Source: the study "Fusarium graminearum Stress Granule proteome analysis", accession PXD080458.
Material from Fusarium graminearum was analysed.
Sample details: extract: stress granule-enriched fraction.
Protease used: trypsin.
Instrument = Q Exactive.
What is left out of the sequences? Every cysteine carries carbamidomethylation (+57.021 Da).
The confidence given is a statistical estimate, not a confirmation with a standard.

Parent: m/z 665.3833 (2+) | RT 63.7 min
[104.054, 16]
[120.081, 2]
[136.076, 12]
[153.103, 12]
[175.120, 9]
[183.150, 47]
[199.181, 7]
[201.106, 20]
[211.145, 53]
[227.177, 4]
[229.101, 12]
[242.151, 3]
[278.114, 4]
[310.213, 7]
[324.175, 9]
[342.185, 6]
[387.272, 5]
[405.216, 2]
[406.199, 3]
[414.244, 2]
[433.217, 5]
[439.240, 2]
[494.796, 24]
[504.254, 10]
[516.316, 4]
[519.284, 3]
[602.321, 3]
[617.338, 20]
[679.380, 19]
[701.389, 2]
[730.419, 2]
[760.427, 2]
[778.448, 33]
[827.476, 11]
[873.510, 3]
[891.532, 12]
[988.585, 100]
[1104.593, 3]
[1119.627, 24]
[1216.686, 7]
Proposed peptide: LPMPIVYEVLR, probability 99%
PTMs: none
Molecular formula: C63H104N14O15S
Calculated mass: 1328.7526 Da
Intensity explained: 81%
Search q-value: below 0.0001
From protein: Large ribosomal subunit protein mL44 (FUG_LOCUS511907, A0A2H3HRB0)
Location: 132-142
Explained peaks: 104.054 imm M | 136.076 imm Y | 175.120 y1 | 183.150 a2 | 201.106 internal PM-CO | 211.145 b2 | 229.101 internal PM | 310.213 internal PIV | 324.175 b3-H2O | 342.185 b3 | 387.272 y3 | 439.240 b4 | 494.796 y8²⁺ | 516.316 y4 | 602.321 internal PIVYE | 679.380 y5 | 701.389 internal PIVYEV | 778.448 y6 | 891.532 y7 | 988.585 y8 | 1119.627 y9 | 1216.686 y10